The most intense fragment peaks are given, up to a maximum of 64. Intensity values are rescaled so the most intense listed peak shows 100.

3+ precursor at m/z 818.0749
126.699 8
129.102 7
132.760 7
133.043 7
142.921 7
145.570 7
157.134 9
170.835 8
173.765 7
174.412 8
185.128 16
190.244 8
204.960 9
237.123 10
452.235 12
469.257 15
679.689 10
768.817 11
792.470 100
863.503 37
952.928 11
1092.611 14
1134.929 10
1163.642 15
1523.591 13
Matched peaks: 129.102 (y1-H2O), 133.043 (imm. C(cam)), 157.134 (a2), 185.128 (b2), 469.257 (y4), 792.470 (y7), 863.503 (y8), 1092.611 (y10), 1163.642 (y11)
Interpretation: LAANNNALDMC[+57.0215]TATQAPLLHNAK
Reliability: 90%
PTMs: carbamidomethylation on C11 | Monoisotopic mass: 2451.1999 Da | Mass error: +1.2 ppm | Bonds covered: 6 of 22 | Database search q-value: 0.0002 | Neutral mass: 2451.203 Da

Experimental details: Species listed for the study: Spodoptera frugiperda and Trichoplusia ni. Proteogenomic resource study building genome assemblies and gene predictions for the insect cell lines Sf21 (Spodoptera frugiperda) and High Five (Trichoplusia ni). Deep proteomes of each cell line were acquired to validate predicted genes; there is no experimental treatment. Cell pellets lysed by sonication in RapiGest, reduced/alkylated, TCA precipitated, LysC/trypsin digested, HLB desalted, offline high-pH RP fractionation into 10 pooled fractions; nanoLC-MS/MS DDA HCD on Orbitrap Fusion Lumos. Conditions of this sample: strain: High Five; material: cells; extract: tryptic peptides, high pH reversed-phase prefractionated; method: MaxQuant Andromeda peak list, HCD FTMS. Cleavage enzyme: trypsin. The software merged each recognised isotope cluster into one peak at charge 1.